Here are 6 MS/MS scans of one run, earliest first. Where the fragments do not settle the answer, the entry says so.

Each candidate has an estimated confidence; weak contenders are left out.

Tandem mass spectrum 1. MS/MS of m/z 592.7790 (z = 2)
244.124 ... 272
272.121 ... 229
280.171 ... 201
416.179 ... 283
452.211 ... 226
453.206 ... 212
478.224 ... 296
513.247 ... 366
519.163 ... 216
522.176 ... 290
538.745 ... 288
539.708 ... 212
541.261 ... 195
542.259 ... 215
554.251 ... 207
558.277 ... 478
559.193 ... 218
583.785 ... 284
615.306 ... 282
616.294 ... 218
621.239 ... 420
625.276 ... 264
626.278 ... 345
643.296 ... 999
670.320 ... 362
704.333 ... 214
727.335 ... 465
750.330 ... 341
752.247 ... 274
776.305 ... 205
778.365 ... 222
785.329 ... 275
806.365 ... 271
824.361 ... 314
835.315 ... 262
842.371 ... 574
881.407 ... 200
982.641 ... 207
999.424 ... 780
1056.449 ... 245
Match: KDVD(cam)GAYMTK
Estimated probability: 60%
Other candidates: none in contention
Peak labels: [(542.259, "y4"), (670.320, "y6 +GA"), (842.371, "y7 +D(cam)"), (1056.449, "y9 +DV"), (244.124, "b2 +KD"), (643.296, "b6"), (806.365, "b7 +Y"), (824.361, "y7-H2O"), (554.251, "b5-H2O"), (625.276, "b6-H2O"), (626.278, "b6-NH3"), (615.306, "a6"), (778.365, "a7"), (583.785, "parent-H2O²⁺")]

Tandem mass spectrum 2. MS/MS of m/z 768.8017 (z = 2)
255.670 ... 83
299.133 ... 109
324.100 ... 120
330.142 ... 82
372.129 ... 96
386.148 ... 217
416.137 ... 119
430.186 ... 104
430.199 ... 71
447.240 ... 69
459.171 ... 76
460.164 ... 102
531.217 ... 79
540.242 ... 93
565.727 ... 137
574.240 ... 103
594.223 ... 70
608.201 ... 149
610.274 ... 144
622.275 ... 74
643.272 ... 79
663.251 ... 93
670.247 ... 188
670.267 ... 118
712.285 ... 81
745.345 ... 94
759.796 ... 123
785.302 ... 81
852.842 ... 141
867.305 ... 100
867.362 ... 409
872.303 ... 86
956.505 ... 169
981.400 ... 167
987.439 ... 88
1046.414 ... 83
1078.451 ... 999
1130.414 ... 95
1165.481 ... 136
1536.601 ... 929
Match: (cam)-GPC(cam)SPNPC(cam)YNDAK
Estimated probability: 40%
Other candidates: none in contention
Peak labels: [(610.274, "y5"), (867.362, "y7 +PC(cam)"), (981.400, "y8 +N"), (1078.451, "y9 +P"), (1165.481, "y10 +S"), (663.251, "y11²⁺ +C(cam)"), (372.129, "b3 +(cam)-GPC(cam)"), (670.267, "b6 +SPN"), (430.186, "y4-NH3"), (531.217, "y9-NH3²⁺"), (574.240, "y10-H2O²⁺"), (759.796, "parent-H2O²⁺"), (1536.601, "parent"), (299.133, "internal-SPN")]

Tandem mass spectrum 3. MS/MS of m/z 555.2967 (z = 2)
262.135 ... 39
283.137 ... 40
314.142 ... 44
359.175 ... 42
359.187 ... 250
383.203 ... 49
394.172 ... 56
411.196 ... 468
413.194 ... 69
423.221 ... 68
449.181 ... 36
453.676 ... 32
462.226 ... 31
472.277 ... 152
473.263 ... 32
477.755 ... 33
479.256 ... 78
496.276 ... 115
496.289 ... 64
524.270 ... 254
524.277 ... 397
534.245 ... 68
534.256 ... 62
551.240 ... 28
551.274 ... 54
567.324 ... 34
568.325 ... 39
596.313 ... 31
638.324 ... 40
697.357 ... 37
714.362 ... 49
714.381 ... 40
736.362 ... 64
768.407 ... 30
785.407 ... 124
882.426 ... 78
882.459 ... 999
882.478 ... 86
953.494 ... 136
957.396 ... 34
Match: (cam)-VAPANQIPDK
Estimated probability: 90%
Other candidates: none in contention
Peak labels: [(262.135, "y2 +DK"), (359.187, "y3 +P"), (472.277, "y4 +I"), (714.381, "y6 +NQ"), (785.407, "y7 +A"), (882.459, "y8 +P"), (953.494, "y9 +A"), (638.324, "b6"), (697.357, "y6-NH3"), (283.137, "internal-PAN"), (314.142, "internal-ANQ"), (411.196, "internal-PANQ"), (524.277, "internal-PANQI")]

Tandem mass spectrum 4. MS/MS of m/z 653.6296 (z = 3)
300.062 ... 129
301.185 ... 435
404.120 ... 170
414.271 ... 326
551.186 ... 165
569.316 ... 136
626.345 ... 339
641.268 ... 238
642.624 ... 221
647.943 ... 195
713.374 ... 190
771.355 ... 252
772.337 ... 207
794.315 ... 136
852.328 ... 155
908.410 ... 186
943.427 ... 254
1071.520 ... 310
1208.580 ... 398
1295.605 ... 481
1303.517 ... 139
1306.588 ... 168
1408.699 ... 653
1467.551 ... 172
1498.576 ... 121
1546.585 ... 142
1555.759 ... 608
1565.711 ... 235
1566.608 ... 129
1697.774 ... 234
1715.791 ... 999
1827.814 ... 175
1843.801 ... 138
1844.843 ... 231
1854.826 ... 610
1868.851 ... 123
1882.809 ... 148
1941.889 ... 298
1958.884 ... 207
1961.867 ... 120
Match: no reliable match

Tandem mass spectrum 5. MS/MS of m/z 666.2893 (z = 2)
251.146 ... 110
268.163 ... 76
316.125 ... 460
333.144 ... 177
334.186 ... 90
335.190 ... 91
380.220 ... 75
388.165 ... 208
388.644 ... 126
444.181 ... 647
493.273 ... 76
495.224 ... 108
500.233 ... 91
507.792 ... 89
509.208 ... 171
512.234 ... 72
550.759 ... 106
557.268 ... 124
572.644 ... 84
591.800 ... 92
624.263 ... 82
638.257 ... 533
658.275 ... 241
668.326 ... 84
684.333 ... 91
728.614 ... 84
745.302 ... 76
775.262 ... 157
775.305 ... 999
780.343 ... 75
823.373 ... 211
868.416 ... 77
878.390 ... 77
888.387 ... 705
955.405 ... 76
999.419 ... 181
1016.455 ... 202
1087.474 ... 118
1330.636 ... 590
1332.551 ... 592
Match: FN(-nh3)AQLHEC(cam)SSR
Estimated probability: 75%
Other candidates: none in contention
Peak labels: [(509.208, "y4"), (638.257, "y5 +E"), (775.305, "y6 +H"), (388.165, "y6²⁺"), (888.387, "y7 +L"), (1016.455, "y8 +Q"), (1087.474, "y9 +A"), (316.125, "b3 +FN(-nh3)A"), (444.181, "b4 +Q"), (557.268, "b5 +L"), (823.373, "b7 +HE"), (999.419, "y8-NH3"), (251.146, "internal-LH")]

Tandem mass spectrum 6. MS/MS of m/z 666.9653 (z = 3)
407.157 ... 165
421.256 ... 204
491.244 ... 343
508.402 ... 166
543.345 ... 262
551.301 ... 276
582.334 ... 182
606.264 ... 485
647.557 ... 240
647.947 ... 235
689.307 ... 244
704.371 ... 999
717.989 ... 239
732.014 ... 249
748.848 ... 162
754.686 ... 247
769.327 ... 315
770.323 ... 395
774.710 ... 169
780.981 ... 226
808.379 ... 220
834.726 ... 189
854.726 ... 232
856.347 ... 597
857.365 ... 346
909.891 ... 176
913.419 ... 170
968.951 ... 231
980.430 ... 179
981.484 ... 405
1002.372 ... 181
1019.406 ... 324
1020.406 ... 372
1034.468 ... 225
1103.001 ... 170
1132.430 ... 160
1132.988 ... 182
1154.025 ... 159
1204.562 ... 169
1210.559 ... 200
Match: (cam)-LHLEPGFEYSYDC(cam)GVR
Estimated probability: 30%
Other candidates: LH(cam)LEPGFEYSYDC(cam)GVR, 10%
Peak labels (top candidate): [(491.244, "y4"), (606.264, "y5 +D"), (769.327, "y6 +Y"), (856.347, "y7 +S"), (1019.406, "y8 +Y"), (421.256, "b3 +(cam)-LHL"), (704.371, "b6 +EPG"), (1020.406, "y8+i")]

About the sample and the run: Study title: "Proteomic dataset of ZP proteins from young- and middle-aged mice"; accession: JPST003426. Organism of origin: Mus musculus. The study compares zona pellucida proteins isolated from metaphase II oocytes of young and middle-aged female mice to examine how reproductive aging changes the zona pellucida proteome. The sample: material: zona pellucida from MII oocytes. The proteins underwent trypsin digestion.